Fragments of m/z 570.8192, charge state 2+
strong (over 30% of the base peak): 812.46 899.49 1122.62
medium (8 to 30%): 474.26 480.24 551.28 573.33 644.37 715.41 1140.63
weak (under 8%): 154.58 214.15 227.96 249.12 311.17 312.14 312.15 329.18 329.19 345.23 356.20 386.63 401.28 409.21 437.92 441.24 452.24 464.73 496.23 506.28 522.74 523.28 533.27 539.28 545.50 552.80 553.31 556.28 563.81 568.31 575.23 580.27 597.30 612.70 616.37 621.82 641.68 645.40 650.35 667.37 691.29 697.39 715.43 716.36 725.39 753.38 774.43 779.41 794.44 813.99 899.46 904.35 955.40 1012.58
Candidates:
1. QLSPAAVEIGR [0.99]
Monoisotopic mass: 1139.6299 Da; Error: -5.3 ppm; Explained intensity: 66%; Bond coverage: 8 of 10
Peak assignments: y3 = 345.23 | y4 = 474.26 | y5 = 573.33 | y6 = 644.37 | y7 = 715.41 | y8 = 812.46 | y9 = 899.49 | y10 = 1012.58 | b3 = 329.18 | b6 = 568.31 | b7 = 667.37 | y7-H2O = 697.39 | y8-H2O = 794.44 | y9-H2O++ = 441.24 | b3-H2O = 311.17 | b3-NH3 = 312.15 | b4-NH3 = 409.21 | b5-NH3 = 480.24 | b6-NH3 = 551.28 | b7-NH3 = 650.35 | a2 = 214.15 | parent = 1140.63

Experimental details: Protein digestion was performed with trypsin. Precursors were fragmented using CID; instrument: timsTOF Pro.